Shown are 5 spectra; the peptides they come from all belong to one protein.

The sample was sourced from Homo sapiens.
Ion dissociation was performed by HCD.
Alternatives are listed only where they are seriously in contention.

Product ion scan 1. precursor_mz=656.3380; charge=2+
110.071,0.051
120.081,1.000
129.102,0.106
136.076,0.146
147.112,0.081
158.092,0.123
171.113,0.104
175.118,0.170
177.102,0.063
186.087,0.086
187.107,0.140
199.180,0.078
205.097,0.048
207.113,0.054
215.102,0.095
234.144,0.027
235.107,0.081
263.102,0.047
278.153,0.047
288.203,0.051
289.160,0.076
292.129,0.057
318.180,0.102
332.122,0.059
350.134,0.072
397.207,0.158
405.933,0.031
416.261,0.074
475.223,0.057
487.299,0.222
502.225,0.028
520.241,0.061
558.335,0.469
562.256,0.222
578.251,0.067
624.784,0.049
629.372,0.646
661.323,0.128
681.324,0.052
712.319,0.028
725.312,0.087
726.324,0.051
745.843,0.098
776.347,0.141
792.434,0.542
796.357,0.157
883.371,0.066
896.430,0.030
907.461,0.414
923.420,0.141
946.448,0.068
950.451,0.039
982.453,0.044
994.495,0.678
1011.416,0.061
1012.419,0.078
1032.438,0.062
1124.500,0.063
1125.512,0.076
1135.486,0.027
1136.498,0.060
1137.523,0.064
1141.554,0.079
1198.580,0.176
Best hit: LGFSDYAAAQLR
Assignment confidence: 99%
Labelled peaks: {"175.118": "y(1)", "288.203": "y(2)", "416.261": "y(3)", "487.299": "y(4)", "558.335": "y(5)", "629.372": "y(6)", "792.434": "y(7)", "907.461": "y(8)", "994.495": "y(9)", "1141.554": "y(10)", "1198.580": "y(11)", "171.113": "b(2)", "318.180": "b(3)", "520.241": "b(5)", "158.092": "y(1)-NH3", "502.225": "b(5)-H2O", "177.102": "internal-GF-CO", "205.097": "internal-GF", "207.113": "internal-FS-CO", "235.107": "internal-FS", "292.129": "internal-GFS", "332.122": "internal-FSD-H2O", "350.134": "internal-FSD", "120.081": "imm. F", "136.076": "imm. Y"}

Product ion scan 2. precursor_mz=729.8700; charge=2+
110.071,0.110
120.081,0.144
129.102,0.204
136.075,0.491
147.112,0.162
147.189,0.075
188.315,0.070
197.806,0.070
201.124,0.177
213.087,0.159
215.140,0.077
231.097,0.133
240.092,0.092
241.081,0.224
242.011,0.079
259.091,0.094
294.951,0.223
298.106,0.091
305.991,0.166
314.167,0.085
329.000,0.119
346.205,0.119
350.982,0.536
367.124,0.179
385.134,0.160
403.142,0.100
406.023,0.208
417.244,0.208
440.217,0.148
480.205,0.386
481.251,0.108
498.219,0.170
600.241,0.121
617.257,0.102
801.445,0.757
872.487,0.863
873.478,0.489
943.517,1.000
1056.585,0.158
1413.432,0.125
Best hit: EEGSLAAAAELAAQK
Assignment confidence: 90%
Labelled peaks: {"147.112": "y(1)", "346.205": "y(3)", "417.244": "y(4)", "801.445": "y(8)", "872.487": "y(9)", "943.517": "y(10)", "1056.585": "y(11)", "259.091": "b(2)", "403.142": "b(4)", "129.102": "y(1)-H2O", "241.081": "b(2)-H2O", "298.106": "b(3)-H2O", "385.134": "b(4)-H2O", "498.219": "b(5)-H2O", "231.097": "a(2)", "201.124": "internal-SL", "314.167": "internal-AEL"}

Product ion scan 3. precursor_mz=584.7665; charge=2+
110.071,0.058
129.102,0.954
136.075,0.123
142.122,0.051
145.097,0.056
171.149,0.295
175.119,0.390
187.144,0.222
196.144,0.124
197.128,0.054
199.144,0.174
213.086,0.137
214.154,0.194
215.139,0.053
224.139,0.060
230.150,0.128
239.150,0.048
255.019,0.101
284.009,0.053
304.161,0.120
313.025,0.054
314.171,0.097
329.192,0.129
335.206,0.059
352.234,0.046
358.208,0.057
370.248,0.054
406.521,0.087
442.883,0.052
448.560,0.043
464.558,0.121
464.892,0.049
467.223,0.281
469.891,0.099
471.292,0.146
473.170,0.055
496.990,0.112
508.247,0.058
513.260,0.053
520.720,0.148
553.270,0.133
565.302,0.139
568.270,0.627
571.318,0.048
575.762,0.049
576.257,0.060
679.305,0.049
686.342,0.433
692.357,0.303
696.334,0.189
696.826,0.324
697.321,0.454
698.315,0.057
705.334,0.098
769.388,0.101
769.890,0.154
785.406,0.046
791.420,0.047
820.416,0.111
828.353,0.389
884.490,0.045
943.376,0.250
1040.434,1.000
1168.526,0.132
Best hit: KPDMETYER
Assignment confidence: 99%
Labelled peaks: {"175.119": "y(1)", "304.161": "y(2)", "467.223": "y(3)", "568.270": "y(4)", "697.321": "y(5)", "828.353": "y(6)", "943.376": "y(7)", "1040.434": "y(8)", "520.720": "y(8)^2+", "679.305": "y(5)-H2O", "575.762": "parent-H2O^2+", "576.257": "parent-NH3^2+", "1168.526": "parent", "473.170": "internal-PDME", "136.075": "imm. Y"}

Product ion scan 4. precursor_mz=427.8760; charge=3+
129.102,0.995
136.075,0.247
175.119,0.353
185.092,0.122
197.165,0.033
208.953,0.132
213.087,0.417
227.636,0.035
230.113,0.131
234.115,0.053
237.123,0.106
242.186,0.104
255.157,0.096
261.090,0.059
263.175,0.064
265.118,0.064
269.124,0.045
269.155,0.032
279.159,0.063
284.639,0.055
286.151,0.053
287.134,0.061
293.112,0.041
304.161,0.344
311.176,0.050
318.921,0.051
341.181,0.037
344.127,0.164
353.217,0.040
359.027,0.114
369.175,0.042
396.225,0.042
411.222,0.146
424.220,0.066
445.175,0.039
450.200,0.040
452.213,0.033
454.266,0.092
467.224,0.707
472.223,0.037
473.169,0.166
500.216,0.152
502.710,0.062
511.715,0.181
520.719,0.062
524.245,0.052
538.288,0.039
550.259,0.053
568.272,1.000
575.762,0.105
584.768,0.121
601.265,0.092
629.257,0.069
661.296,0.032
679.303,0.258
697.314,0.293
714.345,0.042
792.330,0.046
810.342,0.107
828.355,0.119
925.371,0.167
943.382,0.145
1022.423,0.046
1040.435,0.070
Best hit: IKPDMETYER
Assignment confidence: 99%
Labelled peaks: {"175.119": "y(1)", "304.161": "y(2)", "467.224": "y(3)", "234.115": "y(3)^2+", "568.272": "y(4)", "284.639": "y(4)^2+", "697.314": "y(5)", "828.355": "y(6)", "943.382": "y(7)", "1040.435": "y(8)", "520.719": "y(8)^2+", "584.768": "y(9)^2+", "242.186": "b(2)", "454.266": "b(4)", "227.636": "b(4)^2+", "714.345": "b(6)", "286.151": "y(2)-H2O", "287.134": "y(2)-NH3", "450.200": "y(3)-NH3", "550.259": "y(4)-H2O", "679.303": "y(5)-H2O", "810.342": "y(6)-H2O", "925.371": "y(7)-H2O", "1022.423": "y(8)-H2O", "511.715": "y(8)-H2O^2+", "575.762": "y(9)-H2O^2+", "185.092": "internal-PD-CO", "213.087": "internal-PD", "237.123": "internal-TY-CO", "261.090": "internal-ME", "265.118": "internal-TY", "293.112": "internal-YE", "341.181": "internal-KPD", "344.127": "internal-PDM", "472.223": "internal-KPDM", "473.169": "internal-PDME", "136.075": "imm. Y"}

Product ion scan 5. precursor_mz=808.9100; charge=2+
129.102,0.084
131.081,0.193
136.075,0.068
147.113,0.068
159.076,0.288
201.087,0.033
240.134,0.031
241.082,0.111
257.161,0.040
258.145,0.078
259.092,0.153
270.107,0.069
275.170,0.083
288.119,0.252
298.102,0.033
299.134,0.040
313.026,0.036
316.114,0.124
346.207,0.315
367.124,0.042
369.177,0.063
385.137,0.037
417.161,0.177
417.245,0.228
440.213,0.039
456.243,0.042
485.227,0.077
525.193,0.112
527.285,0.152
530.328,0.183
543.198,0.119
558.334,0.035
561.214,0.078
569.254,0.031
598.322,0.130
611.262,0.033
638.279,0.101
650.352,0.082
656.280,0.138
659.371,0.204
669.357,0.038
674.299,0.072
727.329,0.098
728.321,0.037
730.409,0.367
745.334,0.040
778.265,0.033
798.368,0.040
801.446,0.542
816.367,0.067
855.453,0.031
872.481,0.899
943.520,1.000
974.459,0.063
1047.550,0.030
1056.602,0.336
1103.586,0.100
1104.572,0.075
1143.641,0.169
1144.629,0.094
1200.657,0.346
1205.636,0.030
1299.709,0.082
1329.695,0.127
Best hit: SAEEGSLAAAAELAAQK
Assignment confidence: 99%
Labelled peaks: {"147.113": "y(1)", "275.170": "y(2)", "346.207": "y(3)", "417.245": "y(4)", "530.328": "y(5)", "659.371": "y(6)", "730.409": "y(7)", "801.446": "y(8)", "872.481": "y(9)", "943.520": "y(10)", "1056.602": "y(11)", "1143.641": "y(12)", "1200.657": "y(13)", "1329.695": "y(14)", "159.076": "b(2)", "288.119": "b(3)", "417.161": "b(4)", "561.214": "b(6)", "674.299": "b(7)", "745.334": "b(8)", "816.367": "b(9)", "129.102": "y(1)-H2O", "257.161": "y(2)-H2O", "258.145": "y(2)-NH3", "855.453": "y(9)-NH3", "270.107": "b(3)-H2O", "543.198": "b(6)-H2O", "727.329": "b(8)-H2O", "798.368": "b(9)-H2O", "131.081": "a(2)", "201.087": "internal-AE", "241.082": "internal-EE-H2O", "259.092": "internal-EE", "298.102": "internal-EEG-H2O", "316.114": "internal-EEG"}

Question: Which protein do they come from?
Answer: Pre-mRNA-splicing factor SYF2 (SYF2, O95926).

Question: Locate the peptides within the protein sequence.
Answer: SAEEGSLAAAAELAAQK (13-29), EEGSLAAAAELAAQK (15-29), LGFSDYAAAQLR (122-133), IKPDMETYER (142-151), KPDMETYER (143-151).

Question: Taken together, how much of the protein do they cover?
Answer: A total of 39 of 243 residues (16%).